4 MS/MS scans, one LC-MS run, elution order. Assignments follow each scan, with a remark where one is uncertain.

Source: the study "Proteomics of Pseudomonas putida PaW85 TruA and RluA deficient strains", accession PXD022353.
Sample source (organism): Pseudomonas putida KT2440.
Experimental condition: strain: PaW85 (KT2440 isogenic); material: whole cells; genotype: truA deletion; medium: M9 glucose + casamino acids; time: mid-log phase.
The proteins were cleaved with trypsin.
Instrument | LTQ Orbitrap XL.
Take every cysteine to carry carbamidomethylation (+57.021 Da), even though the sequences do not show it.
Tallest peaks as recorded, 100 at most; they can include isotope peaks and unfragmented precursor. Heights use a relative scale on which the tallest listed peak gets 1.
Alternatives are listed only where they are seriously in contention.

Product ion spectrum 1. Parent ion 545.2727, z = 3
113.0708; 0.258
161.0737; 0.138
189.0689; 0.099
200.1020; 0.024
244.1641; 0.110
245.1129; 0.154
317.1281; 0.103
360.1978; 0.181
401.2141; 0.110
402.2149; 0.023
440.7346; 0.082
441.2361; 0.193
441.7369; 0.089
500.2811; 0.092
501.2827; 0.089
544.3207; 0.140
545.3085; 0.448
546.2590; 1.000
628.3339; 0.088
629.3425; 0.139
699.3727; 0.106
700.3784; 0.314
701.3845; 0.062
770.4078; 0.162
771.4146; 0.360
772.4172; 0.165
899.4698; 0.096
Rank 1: unassigned

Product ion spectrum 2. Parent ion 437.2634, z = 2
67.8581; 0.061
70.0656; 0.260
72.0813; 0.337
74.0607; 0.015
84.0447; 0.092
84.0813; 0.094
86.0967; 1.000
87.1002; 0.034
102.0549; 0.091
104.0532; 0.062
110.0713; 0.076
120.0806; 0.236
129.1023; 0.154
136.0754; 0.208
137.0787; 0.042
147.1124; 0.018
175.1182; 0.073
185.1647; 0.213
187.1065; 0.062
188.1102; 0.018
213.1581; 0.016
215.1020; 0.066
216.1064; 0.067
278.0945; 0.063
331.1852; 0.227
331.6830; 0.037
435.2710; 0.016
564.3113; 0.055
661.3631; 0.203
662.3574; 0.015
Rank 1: VIPEFIR, medium
Annotated peaks:
  70.0656 imm. P
  72.0813 imm. V
  84.0447 imm. E-18
  86.0967 imm. L/I
  87.1002 imm. L/I isotope
  102.0549 imm. E
  120.0806 imm. F
  175.1182 y1
  185.1647 a2
  213.1581 b2
  331.1852 y5^2+
  435.2710 y3
  564.3113 y4
  661.3631 y5

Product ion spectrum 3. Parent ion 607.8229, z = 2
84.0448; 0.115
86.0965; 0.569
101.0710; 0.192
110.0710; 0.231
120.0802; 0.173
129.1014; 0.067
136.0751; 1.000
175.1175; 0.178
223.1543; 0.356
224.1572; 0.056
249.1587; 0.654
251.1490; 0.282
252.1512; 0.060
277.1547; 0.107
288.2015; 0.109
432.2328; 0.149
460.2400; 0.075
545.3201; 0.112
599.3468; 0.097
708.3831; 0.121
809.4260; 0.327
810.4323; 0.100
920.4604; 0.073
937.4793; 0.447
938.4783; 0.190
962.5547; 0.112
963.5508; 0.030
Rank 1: no peptide assigned

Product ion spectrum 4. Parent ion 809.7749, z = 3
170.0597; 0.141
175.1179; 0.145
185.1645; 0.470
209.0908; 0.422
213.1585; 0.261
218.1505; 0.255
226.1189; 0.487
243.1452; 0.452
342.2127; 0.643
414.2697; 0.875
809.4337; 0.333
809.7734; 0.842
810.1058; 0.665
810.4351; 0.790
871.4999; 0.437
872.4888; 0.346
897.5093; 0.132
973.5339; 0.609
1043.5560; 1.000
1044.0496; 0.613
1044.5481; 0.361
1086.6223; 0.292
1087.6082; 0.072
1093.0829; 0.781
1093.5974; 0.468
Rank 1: NKVTEEEIAEVVSKWTGIPVAK, fairly high
Molecular formula: C109H179N27O35; Backbone bonds with an ion: 6 of 21; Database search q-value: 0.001
Annotated peaks:
  218.1505 y2
  226.1189 b2-17
  243.1452 b2
  342.2127 b3
  414.2697 y4
  809.7734 p^3+
  810.1058 p^3+ isotope
  810.4351 p^3+ 2nd isotope
  871.4999 y8
  1043.5560 y19^2+
  1044.0496 y19^2+ isotope
  1044.5481 y19^2+ 2nd isotope
  1086.6223 y10
  1093.0829 y20^2+